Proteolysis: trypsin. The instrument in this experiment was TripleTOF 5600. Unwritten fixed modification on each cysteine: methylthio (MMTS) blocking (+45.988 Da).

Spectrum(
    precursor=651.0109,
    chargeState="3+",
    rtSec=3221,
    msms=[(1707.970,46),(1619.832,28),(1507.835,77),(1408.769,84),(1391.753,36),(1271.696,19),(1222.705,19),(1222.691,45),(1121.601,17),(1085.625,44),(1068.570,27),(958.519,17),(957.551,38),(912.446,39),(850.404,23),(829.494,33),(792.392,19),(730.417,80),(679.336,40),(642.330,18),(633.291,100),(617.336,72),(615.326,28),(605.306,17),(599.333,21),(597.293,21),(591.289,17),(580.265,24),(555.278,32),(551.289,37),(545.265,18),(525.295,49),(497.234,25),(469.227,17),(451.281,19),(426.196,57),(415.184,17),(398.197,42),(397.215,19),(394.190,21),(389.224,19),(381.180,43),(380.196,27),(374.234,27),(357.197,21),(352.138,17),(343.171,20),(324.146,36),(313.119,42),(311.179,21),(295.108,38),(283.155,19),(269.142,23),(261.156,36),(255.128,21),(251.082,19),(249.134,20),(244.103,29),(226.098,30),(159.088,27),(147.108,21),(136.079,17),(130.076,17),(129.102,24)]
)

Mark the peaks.
261.156 = y2 +NK | 374.234 = y3 +L | 617.336 = y5 +GW | 730.417 = y6 +L | 829.494 = y7 +V | 957.551 = y8 +Q | 1085.625 = y9 +Q | 1222.691 = y10 +H | 1408.769 = y11 +W | 1507.835 = y12 +V | 129.102 = y1-H2O | 357.197 = y6-NH3++ | 1068.570 = y9-NH3 | 313.119 = b3-H2O | 426.196 = b4-H2O | 580.265 = int(WHQQ)

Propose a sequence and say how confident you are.
ENSLVWHQQVLGWLNK [firm]

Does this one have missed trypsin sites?
No, none.

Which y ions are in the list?
y2, y3, y5, y6, y7, y8, y9, y10, y11 and y12.

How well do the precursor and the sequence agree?
The m/z calculates to 651.0110, so the error is -0.2 ppm.